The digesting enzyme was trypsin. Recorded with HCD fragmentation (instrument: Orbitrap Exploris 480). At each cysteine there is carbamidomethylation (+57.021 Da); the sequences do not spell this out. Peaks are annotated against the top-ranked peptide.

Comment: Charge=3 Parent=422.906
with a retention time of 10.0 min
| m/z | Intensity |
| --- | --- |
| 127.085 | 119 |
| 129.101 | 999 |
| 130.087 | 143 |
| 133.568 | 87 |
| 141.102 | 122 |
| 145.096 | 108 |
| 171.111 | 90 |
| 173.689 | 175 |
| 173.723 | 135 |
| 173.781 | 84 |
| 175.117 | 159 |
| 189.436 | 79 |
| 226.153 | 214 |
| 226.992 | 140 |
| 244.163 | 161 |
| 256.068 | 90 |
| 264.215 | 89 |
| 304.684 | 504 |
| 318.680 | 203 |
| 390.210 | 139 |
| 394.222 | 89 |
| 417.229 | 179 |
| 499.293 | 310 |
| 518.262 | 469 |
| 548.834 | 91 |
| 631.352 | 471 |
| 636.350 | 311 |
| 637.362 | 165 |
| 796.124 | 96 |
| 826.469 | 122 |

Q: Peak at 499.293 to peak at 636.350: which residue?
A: With a residue mass of 137.059, histidine (H) matches the gap of 137.057.

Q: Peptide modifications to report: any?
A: No, nothing to report.

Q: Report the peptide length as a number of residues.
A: Its length is 10 residues.

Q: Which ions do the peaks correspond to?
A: {"b2-NH3++": 127.085, "y1": 175.117, "b5++": 318.680, "y3": 390.210, "p-NH3+++": 417.229, "b4": 499.293, "y4": 518.262, "y5": 631.352, "b5": 636.350}

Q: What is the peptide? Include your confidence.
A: RLQTHLQSQR, 0.99

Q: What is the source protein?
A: Peregrin (BRPF1, P55201), residues 559 to 568.

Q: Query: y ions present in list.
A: y1, y3, y4 and y5.

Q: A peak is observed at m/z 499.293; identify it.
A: Assignment for m/z 499.293: b4, i.e. the first 4 residues (RLQT), charge 1+.